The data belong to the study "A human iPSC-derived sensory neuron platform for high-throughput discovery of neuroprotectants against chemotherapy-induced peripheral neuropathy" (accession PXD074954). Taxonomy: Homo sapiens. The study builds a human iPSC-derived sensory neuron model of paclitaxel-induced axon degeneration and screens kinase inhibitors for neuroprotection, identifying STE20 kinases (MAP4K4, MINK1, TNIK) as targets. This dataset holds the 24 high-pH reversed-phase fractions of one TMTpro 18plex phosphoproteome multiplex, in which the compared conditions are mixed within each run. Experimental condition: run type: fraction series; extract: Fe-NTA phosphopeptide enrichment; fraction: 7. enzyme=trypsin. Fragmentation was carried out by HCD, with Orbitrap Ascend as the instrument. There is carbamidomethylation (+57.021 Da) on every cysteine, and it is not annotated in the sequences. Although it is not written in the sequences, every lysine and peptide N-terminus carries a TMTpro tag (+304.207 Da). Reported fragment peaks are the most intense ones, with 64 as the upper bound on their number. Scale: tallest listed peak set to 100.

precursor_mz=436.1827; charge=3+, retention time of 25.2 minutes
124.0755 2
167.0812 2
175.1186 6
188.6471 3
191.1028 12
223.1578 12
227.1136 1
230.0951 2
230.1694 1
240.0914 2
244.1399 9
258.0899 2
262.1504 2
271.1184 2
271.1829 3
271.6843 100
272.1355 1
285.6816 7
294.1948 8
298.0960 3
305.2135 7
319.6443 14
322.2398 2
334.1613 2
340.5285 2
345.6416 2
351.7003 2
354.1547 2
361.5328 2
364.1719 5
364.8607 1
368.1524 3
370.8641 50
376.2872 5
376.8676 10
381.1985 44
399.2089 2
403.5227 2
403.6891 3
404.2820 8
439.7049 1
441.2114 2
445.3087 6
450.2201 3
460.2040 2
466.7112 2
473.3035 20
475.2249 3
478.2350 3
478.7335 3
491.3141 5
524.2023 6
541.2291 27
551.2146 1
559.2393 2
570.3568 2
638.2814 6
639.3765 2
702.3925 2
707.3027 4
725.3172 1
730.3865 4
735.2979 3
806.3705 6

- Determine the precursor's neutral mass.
  1305.526 Da, calculated as (m/z − 1.00728) × 3.

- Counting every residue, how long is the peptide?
  A total of 7 residues.

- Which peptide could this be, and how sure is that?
  VS(ph)PCHS(ph)R
How sure: very strong

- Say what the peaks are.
  m/z 175.1186: y1
m/z 191.1028: y3-H3PO4++
m/z 240.0914: y3++
m/z 244.1399: y2-H3PO4
m/z 271.1184: y4-H3PO4++
m/z 305.2135: whole tag
m/z 319.6443: y5-H3PO4++
m/z 376.2872: a1
m/z 381.1985: y3-H3PO4
m/z 403.5227: parent-H3PO4+++
m/z 404.2820: b1
m/z 473.3035: b2-H3PO4
m/z 541.2291: y4-H3PO4
m/z 570.3568: b3-H3PO4
m/z 638.2814: y5-H3PO4
m/z 730.3865: b4-H3PO4